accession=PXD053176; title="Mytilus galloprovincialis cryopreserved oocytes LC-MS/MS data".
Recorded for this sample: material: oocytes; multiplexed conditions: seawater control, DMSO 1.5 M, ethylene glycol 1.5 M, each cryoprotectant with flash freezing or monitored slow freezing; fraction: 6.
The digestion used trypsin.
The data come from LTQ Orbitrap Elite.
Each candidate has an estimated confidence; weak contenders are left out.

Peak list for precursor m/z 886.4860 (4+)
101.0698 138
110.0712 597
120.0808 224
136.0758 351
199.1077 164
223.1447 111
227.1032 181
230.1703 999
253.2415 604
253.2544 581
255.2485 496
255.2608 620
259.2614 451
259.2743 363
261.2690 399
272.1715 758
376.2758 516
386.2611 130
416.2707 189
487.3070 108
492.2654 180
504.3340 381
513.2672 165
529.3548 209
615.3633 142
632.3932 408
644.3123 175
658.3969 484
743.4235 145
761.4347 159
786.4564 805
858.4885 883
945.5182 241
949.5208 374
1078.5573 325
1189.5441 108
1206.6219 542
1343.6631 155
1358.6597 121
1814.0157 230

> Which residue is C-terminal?
Lysine, i.e. K.

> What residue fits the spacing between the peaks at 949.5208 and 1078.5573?
The difference is 129.0365, which corresponds to glutamate (E), residue mass 129.0426.

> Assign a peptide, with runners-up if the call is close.
1) (+229.16)-SVLEQYEQHIK(+229.16)PLIDSQMSPEQQK(+229.16) [99%]

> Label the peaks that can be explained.
230.1703 → cleaved tag
858.4885 → y5
786.4564 → b5
110.0712 → imm(H)
1206.6219 → b8
376.2758 → y1
658.3969 → b4
632.3932 → y3
504.3340 → y2
949.5208 → b6
136.0758 → imm(Y)
1078.5573 → b7
945.5182 → y6
1814.0157 → b11
529.3548 → b3
416.2707 → b2
227.1032 → internal PE
199.1077 → internal PE-28
761.4347 → y4
743.4235 → y4-18
615.3633 → y3-17
101.0698 → imm(Q)
487.3070 → y2-17

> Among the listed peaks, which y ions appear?
y1, y2, y3, y4, y5 and y6.

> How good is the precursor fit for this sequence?
By calculation the m/z is 886.4838, which means an error of +2.5 ppm.

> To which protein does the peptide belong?
Aspartate beta-hydroxylase (MGAL_10B069018, A0A8B6BDF7), residues 80 to 103.

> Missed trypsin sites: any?
Count: 0.